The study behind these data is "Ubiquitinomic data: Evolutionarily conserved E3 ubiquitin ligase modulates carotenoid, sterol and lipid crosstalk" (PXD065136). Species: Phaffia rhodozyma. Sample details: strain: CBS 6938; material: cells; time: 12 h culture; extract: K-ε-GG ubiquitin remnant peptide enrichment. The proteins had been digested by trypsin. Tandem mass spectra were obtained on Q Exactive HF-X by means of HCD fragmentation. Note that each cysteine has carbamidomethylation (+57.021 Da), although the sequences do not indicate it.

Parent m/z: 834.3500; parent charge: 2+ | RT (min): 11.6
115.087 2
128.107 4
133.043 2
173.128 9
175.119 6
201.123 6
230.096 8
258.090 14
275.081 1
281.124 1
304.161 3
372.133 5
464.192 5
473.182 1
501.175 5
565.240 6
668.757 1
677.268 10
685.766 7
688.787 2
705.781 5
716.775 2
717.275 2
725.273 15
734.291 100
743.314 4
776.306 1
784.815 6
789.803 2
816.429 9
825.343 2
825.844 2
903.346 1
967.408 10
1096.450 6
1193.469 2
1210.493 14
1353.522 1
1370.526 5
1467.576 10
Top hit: VTPCNEK[GG]CTCER - confident, 99%
Calculated mass: 1666.6862 Da; Mass error: -0.4 ppm; Intensity explained: 87%; Bonds covered: 11 of 11; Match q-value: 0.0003; Stretches of unproven order: none
Fragment ions: {"133.04": "imm C(cam)", "173.13": "a2", "175.12": "y1", "201.12": "b2", "230.10": "int. PC-CO", "258.09": "int. PC", "275.08": "int. CN", "304.16": "y2", "372.13": "int. PCN", "464.19": "y3", "473.18": "int. TPCN", "501.18": "int. PCNE", "565.24": "y4", "685.77": "y9 2+", "725.27": "y5", "734.29": "y10 2+", "743.31": "int. PCNEK[GG]", "776.31": "y11-NH3 2+", "784.82": "y11 2+", "825.34": "precursor-H2O 2+", "825.84": "precursor-NH3 2+", "903.35": "int. PCNEK[GG]C", "967.41": "y6", "1096.45": "y7", "1193.47": "y8-NH3", "1210.49": "y8", "1370.53": "y9", "1467.58": "y10"}